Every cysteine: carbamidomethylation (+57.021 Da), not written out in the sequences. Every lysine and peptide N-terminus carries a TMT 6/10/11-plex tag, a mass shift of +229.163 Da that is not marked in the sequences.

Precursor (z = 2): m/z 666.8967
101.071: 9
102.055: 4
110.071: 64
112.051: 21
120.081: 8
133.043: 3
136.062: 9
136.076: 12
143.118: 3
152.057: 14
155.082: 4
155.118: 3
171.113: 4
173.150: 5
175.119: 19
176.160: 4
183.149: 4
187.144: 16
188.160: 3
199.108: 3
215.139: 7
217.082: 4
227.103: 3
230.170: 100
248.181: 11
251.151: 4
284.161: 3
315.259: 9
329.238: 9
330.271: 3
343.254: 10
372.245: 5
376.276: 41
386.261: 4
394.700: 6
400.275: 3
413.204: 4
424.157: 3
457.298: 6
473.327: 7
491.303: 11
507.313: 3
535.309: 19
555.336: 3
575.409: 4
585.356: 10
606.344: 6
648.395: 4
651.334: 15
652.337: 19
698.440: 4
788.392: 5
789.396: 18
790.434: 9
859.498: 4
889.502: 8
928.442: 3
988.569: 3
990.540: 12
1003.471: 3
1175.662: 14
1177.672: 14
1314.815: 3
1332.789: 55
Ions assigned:
- 175.119: y1
- 859.498: y9
- 990.540: y10
- 343.254: b1
- 790.434: b6
- 889.502: b7
- 988.569: b8
- 315.259: a1
- 1332.789: parent
- 230.170: tag ion
Assignment: IMATSGVVAVR
Reliability: high, 90%
PTMs: only the fixed ones | Precursor mass error: -0.7 ppm | Intensity explained: 32% | Cleavages seen: 6 of 10 | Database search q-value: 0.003 | From protein: CLIP-associating protein 1 (CLASP1, Q7Z460) | Taxon: Homo sapiens

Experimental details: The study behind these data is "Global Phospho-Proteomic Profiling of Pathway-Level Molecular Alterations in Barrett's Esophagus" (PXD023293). Source organism: Homo sapiens. Conditions of this sample: material: esophageal biopsy; multiplexed: Barrett's esophagus, paired adjacent normal and non-Barrett's control biopsies. Enzymatic digestion was performed using trypsin. Spectra from Q Exactive HF-X. Processing: isotope clusters collapsed and converted to charge 1; other peaks left as measured.